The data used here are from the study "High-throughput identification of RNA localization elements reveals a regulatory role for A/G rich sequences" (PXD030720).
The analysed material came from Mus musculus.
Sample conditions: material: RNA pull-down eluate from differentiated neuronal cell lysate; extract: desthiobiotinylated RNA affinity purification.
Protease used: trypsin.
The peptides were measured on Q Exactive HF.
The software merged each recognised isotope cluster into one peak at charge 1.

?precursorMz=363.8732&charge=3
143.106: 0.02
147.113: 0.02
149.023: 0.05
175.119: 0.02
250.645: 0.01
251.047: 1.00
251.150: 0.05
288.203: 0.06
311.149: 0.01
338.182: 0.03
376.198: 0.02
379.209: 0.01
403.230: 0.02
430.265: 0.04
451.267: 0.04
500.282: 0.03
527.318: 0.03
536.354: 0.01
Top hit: IHIPEPDLR [high, 90%]
Formula: C49H80N14O14 | Explained intensity: 13% | Bonds covered: 5 of 8 | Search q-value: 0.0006 | Protein match: Forkhead box protein K1 (Foxk1, P42128) | Residues: 213-221 | Taxon: Mus musculus | Observed mass: 1088.598 Da | Residues the ladder does not order: I1-H2, I3-E5
Assignments: 175.119 [y1] | 288.203 [y2] | 403.230 [y3] | 500.282 [y4] | 250.645 [y4++] | 251.150 [b2]